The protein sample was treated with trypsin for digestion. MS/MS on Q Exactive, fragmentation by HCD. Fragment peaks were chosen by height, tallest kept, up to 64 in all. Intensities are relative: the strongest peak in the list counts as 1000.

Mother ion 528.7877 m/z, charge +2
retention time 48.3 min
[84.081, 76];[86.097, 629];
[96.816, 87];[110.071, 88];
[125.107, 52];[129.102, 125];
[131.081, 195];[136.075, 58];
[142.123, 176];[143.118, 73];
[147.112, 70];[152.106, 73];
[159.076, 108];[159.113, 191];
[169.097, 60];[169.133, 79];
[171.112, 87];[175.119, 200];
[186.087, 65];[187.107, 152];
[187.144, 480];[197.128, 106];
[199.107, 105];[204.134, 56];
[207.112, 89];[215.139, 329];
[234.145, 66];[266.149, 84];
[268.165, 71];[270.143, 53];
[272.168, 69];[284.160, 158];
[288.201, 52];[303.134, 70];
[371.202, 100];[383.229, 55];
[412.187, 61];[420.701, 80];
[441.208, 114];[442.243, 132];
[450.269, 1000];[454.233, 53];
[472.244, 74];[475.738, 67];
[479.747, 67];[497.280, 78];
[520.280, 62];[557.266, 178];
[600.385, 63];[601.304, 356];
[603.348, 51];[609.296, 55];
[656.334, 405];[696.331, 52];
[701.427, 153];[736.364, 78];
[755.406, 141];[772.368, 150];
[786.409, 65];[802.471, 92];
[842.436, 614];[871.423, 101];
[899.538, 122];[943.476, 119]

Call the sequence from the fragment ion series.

In neutral form, the 2+ precursor at m/z 528.7877 has a mass of 1055.561 Da.

In the y series, reading runs from the C-terminus and begins at water plus a proton (19.018):
y1 147.112: +128.094 = K
y2 234.145: +87.033 = S
y3 371.202: +137.057 = H
y4 442.243: +71.041 = A
y5 557.266: +115.023 = D
y6 656.334: +99.068 = V
y7 755.406: +99.072 = V
y8 842.436: +87.030 = S
y9 943.476: +101.040 = T
Remainder from the last y ion to MH+: 113.09 = L/I

The matched peptide reads LTSVVDAHSK and has a calculated mass of 1055.561 Da. The masses do not tell L from I, so that choice is not read from the ladders.

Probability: 99%
Fragment matches: Imm-K-NH3 (84.081), Imm-L/I (86.097), Imm-H (110.071), y_1-H2O (129.102), y_1 (147.112), int(SV-CO) (159.113), int(SV-H2O) (169.097), int(SV) (187.107), a_2 (187.144), b_2-H2O (197.128), b_2 (215.139), y_2 (234.145), b_3-H2O (284.160), y_3 (371.202), b_4-H2O (383.229), y_4 (442.243), y_9++ (472.244), p-NH3++ (520.280), y_5 (557.266), y_6 (656.334), y_7 (755.406), y_8 (842.436), y_9 (943.476)